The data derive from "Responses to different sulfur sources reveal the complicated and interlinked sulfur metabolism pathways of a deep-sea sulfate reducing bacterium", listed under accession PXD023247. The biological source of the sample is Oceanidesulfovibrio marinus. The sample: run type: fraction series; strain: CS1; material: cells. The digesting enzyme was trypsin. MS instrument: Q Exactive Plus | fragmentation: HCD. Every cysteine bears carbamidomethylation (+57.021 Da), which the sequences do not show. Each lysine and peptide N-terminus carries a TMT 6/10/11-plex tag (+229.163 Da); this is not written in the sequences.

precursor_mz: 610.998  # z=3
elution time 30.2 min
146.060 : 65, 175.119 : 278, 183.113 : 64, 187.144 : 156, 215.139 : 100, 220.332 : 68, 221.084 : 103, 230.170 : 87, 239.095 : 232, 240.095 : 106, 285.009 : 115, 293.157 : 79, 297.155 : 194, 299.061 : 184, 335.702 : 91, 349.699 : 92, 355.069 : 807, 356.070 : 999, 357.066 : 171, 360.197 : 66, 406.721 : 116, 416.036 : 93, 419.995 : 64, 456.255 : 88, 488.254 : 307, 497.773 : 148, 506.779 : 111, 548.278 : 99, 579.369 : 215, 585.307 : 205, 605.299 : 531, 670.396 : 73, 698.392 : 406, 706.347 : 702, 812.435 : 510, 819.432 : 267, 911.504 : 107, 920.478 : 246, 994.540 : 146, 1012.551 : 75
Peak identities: y1 (175.119), internal-TI-CO (187.144), internal-TI (215.139), intact tag (230.170), y3 (360.197), b2 (488.254), y5 (548.278), b3 (585.307), y6 (605.299), a4 (670.396), b4 (698.392), y7 (706.347), b5 (812.435), y8 (819.432), b6 (911.504), y9 (920.478), b7-H2O (994.540), b7 (1012.551)
Putative peptide: EEPINVTITGSTGQR (prob. 0.99)
Modifications: only the fixed ones
Formula: C74[13C]4H132N21[15N]O28
Matched intensity: 51%
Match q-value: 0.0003
Order taken from the database: E1-E2, S11-T12, G13-Q14